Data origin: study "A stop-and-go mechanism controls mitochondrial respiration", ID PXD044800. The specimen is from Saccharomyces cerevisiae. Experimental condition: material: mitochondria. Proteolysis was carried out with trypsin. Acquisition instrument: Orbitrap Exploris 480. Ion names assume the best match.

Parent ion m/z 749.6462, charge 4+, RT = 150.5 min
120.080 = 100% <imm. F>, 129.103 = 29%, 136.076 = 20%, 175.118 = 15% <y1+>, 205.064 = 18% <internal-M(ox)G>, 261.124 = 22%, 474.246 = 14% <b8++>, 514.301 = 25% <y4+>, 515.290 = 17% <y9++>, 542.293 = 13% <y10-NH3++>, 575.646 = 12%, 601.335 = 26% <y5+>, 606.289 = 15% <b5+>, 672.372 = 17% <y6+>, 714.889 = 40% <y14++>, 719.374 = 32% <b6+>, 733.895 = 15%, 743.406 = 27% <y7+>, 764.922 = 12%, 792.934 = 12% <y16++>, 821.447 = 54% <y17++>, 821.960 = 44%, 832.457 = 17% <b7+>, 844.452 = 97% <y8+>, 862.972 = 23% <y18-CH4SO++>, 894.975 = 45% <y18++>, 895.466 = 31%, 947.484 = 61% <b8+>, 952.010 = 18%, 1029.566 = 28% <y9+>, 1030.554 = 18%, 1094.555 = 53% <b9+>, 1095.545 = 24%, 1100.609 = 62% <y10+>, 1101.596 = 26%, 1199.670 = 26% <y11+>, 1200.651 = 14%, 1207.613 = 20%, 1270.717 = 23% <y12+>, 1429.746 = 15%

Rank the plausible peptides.
KESNFLIDFLM(ox)GGVSAAVAK(cam)TAASPIER
Confidence in the match: 0.90
Runners-up: none found

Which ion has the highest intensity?
The annotation at m/z 120.080 is imm. F, which stands for the immonium ion of phenylalanine.

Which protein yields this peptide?
ADP,ATP carrier protein 2 (PET9, P18239), residues 19 to 46.